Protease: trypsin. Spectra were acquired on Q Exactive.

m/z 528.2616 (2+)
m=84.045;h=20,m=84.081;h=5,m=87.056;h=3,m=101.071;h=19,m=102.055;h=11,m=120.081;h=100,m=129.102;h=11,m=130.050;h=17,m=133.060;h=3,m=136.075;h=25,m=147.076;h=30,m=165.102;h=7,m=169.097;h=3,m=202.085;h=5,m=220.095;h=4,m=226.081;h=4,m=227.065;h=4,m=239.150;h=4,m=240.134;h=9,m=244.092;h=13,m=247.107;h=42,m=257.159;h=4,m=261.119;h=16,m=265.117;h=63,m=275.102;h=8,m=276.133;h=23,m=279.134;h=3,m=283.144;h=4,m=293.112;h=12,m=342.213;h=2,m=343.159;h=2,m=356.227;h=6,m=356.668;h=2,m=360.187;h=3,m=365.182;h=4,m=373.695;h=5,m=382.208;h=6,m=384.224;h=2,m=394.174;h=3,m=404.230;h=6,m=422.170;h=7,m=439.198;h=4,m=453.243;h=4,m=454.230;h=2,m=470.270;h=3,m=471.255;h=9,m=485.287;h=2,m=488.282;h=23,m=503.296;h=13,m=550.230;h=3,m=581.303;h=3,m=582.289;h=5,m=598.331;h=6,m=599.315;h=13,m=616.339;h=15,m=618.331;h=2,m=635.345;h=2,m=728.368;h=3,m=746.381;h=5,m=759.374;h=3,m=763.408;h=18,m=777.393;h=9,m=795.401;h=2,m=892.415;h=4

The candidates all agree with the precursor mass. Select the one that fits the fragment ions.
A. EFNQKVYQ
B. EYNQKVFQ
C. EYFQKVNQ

Answer: C, EYFQKVNQ. Ion types: b and y; matched: 3 for A, 4 for B and 9 for C.

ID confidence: 0.99
Peaks accounted for:
Imm-E-H2O: 84.045
Imm-K-NH3: 84.081
Imm-N: 87.056
Imm-Q: 101.071
a1: 102.055
Imm-F: 120.081
y1-NH3: 130.050
Imm-Y: 136.075
y1: 147.076
y2-NH3: 244.092
internal-QK: 257.159
y2: 261.119
a2: 265.117
b2-H2O: 275.102
internal-FQ: 276.133
b2: 293.112
internal-KVN: 342.213
y3-NH3: 343.159
internal-QKV: 356.227
y3: 360.187
y6-NH3++: 373.695
y6++: 382.208
internal-FQK: 404.230
b3-H2O: 422.170
internal-YFQ: 439.198
y4-H2O: 470.270
y4-NH3: 471.255
y4: 488.282
internal-FQKV: 503.296
b4-H2O: 550.230
y5-NH3: 599.315
y5: 616.339
y6-NH3: 746.381
y6: 763.408
b6-H2O: 777.393
b6: 795.401
b7-NH3: 892.415